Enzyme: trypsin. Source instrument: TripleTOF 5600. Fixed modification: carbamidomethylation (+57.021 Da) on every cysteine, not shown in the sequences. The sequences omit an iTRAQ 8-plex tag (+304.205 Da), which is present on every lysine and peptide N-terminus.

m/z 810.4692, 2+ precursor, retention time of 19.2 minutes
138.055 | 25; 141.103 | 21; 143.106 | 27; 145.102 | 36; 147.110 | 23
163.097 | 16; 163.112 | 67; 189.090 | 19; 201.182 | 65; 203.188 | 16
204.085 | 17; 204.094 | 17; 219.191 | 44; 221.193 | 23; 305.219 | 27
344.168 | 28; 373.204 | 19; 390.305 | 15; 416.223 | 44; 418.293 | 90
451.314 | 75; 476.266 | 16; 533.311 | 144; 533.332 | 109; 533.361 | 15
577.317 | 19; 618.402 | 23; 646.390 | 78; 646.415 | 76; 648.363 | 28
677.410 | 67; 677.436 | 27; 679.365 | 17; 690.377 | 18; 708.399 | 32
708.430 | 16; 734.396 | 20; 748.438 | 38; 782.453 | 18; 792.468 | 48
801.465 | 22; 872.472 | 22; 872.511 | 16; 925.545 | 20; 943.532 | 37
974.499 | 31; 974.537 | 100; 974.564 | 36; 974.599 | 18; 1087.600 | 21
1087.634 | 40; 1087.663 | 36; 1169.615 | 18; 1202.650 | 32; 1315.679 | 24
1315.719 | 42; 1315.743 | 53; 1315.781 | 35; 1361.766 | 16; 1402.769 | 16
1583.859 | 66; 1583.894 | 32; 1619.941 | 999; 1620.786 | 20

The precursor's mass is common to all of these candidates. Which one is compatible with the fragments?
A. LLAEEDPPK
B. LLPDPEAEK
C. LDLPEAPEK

Selected: C, LDLPEAPEK.

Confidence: 0.99
Explained peaks:
a1 390.305
b1 418.293
y1 451.314
b2 533.332
a3 618.402
b3 646.415
y3 677.410
y4 748.438
prec-H2O++ 801.465
b5 872.511
b6-H2O 925.545
b6 943.532
y6 974.537
y7 1087.634
b8 1169.615
y8 1202.650
prec 1619.941